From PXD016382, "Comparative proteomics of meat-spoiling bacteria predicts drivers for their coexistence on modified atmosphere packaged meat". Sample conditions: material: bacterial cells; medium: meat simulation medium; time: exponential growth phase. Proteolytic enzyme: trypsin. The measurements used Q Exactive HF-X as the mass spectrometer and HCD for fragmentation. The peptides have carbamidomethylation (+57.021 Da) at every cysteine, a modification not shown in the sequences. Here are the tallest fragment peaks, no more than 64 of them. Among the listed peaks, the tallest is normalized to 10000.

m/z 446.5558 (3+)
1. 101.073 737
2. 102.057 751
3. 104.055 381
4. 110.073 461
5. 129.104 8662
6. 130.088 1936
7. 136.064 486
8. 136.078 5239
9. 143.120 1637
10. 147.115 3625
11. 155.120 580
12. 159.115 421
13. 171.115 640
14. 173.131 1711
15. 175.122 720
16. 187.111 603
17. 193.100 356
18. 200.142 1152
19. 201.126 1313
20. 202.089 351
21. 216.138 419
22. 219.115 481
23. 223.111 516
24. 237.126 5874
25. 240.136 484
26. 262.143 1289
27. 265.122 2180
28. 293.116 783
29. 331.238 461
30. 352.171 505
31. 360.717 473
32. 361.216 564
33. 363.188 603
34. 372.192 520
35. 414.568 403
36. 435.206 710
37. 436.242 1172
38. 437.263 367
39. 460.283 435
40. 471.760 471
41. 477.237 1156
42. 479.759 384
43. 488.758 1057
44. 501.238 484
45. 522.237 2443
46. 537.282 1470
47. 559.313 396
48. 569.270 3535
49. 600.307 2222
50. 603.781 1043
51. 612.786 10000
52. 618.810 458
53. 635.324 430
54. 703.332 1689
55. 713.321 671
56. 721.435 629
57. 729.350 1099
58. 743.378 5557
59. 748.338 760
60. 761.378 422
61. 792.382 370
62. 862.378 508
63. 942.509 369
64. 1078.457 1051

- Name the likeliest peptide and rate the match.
  LSYRDPENTDK
Conf.: confident, 99%

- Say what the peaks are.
  102.057 [imm. E] | 129.104 [y(1)-H2O] | 130.088 [y(1)-NH3] | 136.078 [imm. Y] | 147.115 [y(1)] | 173.131 [a(2)] | 201.126 [b(2)] | 262.143 [y(2)] | 352.171 [y(6)(2+)] | 363.188 [y(3)] | 435.206 [internal-YRD] | 477.237 [y(4)] | 522.237 [internal-SYRD] | 569.270 [y(9)(2+)] | 603.781 [y(10)-H2O(2+)] | 612.786 [y(10)(2+)] | 635.324 [b(5)] | 703.332 [y(6)]

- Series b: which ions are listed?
  b2 and b5.

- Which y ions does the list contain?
  y1, y2, y3, y4, y6, y9 and y10.

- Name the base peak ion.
  Assignment for m/z 612.786: y(10)(2+), i.e. the last 10 residues (SYRDPENTDK), charge 2+.